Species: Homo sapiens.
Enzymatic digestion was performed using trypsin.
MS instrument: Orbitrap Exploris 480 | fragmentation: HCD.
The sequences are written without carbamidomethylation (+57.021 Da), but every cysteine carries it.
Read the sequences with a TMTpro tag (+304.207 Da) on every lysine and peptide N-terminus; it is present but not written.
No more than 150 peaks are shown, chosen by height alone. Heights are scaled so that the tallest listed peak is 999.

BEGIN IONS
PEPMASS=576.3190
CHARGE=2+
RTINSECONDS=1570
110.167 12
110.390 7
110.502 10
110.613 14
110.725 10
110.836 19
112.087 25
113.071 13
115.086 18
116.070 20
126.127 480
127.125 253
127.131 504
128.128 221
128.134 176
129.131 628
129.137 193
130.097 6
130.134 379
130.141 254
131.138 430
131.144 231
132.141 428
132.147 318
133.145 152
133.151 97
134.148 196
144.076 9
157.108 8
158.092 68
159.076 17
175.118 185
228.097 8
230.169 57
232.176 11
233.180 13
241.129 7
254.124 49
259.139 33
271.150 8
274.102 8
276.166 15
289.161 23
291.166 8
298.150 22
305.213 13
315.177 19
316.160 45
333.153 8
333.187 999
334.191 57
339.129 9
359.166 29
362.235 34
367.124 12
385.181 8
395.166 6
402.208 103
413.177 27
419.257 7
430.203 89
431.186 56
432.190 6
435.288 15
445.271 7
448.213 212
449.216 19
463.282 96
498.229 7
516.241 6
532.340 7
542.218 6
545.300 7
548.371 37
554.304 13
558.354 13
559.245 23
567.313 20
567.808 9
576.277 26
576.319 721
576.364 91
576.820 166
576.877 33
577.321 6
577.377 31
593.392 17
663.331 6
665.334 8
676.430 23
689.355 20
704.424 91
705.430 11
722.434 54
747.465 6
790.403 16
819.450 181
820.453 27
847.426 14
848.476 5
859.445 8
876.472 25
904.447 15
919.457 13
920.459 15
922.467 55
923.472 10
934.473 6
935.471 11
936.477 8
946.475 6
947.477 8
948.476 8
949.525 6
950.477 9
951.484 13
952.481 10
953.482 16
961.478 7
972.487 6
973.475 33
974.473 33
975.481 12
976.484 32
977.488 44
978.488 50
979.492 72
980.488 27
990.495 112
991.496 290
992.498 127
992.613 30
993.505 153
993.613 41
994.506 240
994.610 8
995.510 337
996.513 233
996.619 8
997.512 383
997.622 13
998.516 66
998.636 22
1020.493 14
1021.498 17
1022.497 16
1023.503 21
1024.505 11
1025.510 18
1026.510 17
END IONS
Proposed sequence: GTLQDGTR (firm, 99%)
Elemental formula: C41[13C]7H83N13[15N]2O17
Mass error: -2.8 ppm
Cleavages seen: 6 of 7
Ions assigned:
* 112.087 = imm. R-NH3
* 126.127 = tag reporter
* 127.125 = tag reporter
* 127.131 = tag reporter
* 128.128 = tag reporter
* 128.134 = tag reporter
* 129.131 = tag reporter
* 129.137 = tag reporter
* 130.134 = tag reporter
* 130.141 = tag reporter
* 131.138 = tag reporter
* 131.144 = tag reporter
* 132.141 = tag reporter
* 132.147 = tag reporter
* 133.145 = tag reporter
* 133.151 = tag reporter
* 134.148 = tag reporter
* 157.108 = y1-H2O
* 158.092 = y1-NH3
* 159.076 = internal GT
* 175.118 = y1
* 259.139 = y2-NH3
* 274.102 = internal DGT
* 276.166 = y2
* 305.213 = cleaved tag
* 315.177 = y3-H2O
* 316.160 = y3-NH3
* 333.187 = y3
* 334.191 = y3 13C
* 362.235 = b1
* 430.203 = y4-H2O
* 431.186 = y4-NH3
* 432.190 = y4-NH3 13C
* 435.288 = a2
* 445.271 = b2-H2O
* 448.213 = y4
* 449.216 = y4 13C
* 463.282 = b2
* 548.371 = a3
* 558.354 = b3-H2O
* 559.245 = y5-NH3
* 567.313 = precursor-H2O²⁺
* 576.319 = precursor²⁺
* 576.820 = precursor²⁺ 13C
* 577.321 = precursor²⁺ 13C2
* 676.430 = a4
* 689.355 = y6
* 704.424 = b4
* 705.430 = b4 13C
* 790.403 = y7
* 819.450 = b5
* 820.453 = b5 13C
* 848.476 = a6
* 859.445 = b6-NH3
* 876.472 = b6